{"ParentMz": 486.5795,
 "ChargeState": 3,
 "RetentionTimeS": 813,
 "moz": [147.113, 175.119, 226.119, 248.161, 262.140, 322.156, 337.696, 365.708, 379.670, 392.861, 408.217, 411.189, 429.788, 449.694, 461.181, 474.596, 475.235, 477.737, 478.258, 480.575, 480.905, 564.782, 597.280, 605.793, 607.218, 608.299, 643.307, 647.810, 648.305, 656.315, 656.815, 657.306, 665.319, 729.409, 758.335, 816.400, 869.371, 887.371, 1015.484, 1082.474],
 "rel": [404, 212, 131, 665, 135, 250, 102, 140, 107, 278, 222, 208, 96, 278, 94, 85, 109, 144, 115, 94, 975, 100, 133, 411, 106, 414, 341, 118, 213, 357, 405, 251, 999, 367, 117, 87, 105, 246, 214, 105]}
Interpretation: KNSLKEDHEETK
Estimated confidence: 99%
PTMs: none
Molecular formula: C60H100N18O24
Calculated monoisotopic mass: 1456.7158 Da
Share of listed intensity explained: 65%
Protein: Sodium-dependent phosphate transporter 1 (SLC20A1, Q8WUM9)
Location: 275-286
Taxon: Homo sapiens
Stretches of unproven order: L4-K5, H8-E10
Labelled peaks: 147.11 y1 | 226.12 b2-17 | 248.16 y2 | 322.16 y5^2 | 379.67 y6^2 | 408.22 b7^2 | 480.58 prec-18^3 | 480.91 prec-17^3 | 564.78 y9^2 | 597.28 b10-17^2 | 605.79 b10^2 | 608.30 y10^2 | 643.31 y5 | 656.32 b11^2 | 656.82 b11^2 isotope | 665.32 y11^2 | 758.34 y6 | 869.37 y7-18 | 887.37 y7

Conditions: The sample comes from Homo sapiens. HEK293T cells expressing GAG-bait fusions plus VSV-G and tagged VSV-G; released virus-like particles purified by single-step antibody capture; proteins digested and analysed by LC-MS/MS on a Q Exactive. Peptides were produced with trypsin as the protease. The fragmentation method was HCD.